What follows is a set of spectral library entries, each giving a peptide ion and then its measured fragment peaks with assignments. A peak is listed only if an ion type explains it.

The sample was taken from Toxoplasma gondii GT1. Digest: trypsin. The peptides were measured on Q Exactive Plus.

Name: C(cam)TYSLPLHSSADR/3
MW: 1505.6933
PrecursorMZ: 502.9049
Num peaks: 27
110.072 596 imm(H)
133.043 408 a1
136.075 490 imm(Y)
173.128 239 int(SL-CO)
175.119 574 y1
183.149 207 int(LP-CO)
201.123 381 int(SL)
211.144 122 int(LP)
223.106 80 int(YS-CO)
233.091 104 int(YS-H2O)
234.090 503 a2
244.072 126 b2-H2O
251.102 139 int(YS)
262.085 257 b2
327.651 174 y6-H2O++
336.656 653 y6++
393.198 89 y7++
432.720 188 y8-H2O++
441.724 999 y8++
448.214 157 y4
498.264 183 y9++
535.246 699 y5
541.781 128 y10++
623.311 110 y11++
672.303 511 y6
785.389 157 y7
882.441 825 y8
Certainty: confident, 99%

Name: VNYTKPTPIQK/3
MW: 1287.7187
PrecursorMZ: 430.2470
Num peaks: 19
101.071 106 imm(Q)
129.102 999 y1-H2O
130.086 141 y1-NH3
136.075 334 imm(Y)
147.112 230 y1
186.123 104 a2
197.092 113 b2-NH3
214.118 188 b2
257.160 164 y2-H2O
258.143 180 y2-NH3
275.169 120 y2
339.204 78 int(PIQ)
485.307 340 y4
586.818 113 y10-NH3++
595.327 92 y10++
665.401 87 y6-H2O
683.407 539 y6
811.503 90 y7
912.553 108 y8
Certainty: confident, 99%

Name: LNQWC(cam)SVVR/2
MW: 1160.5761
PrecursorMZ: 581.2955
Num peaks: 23
84.045 145 imm(Q-NH3)
86.097 999 imm(L/I)
101.071 270 imm(Q)
133.042 32 imm(C(cam))
159.092 94 imm(W)
171.149 157 int(VV-CO)
175.119 373 y1
199.144 30 int(VV)
200.139 64 a2
211.107 128 b2-NH3
228.134 252 b2
243.108 111 int(NQ)
274.186 155 y2
339.165 111 b3-NH3
356.193 107 b3
373.254 63 y3
458.725 303 y7-H2O++
460.287 351 y4
620.317 677 y5
806.396 634 y6
917.424 73 y7-NH3
934.454 364 y7
1048.492 65 y8
Certainty: confident, 99%

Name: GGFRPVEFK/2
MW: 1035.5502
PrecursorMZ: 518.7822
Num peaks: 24
72.081 622 imm(V)
84.045 181 imm(E-H2O)
84.081 553 imm(K-NH3)
87.056 72 a2
101.107 35 imm(K)
102.055 184 imm(E)
112.087 38 imm(R-NH3)
120.081 923 imm(F)
129.102 839 y1-H2O
130.086 380 y1-NH3
147.112 634 y1
276.169 119 y2-H2O
294.181 562 y2
405.209 33 y3-H2O
418.219 134 b4
509.780 33 precursor-H2O++
586.345 74 a6
614.335 160 b6
619.342 62 y5
715.390 179 a7
726.349 32 b7-NH3
743.381 999 b7
862.458 172 a8
890.450 195 b8
Certainty: confident, 98%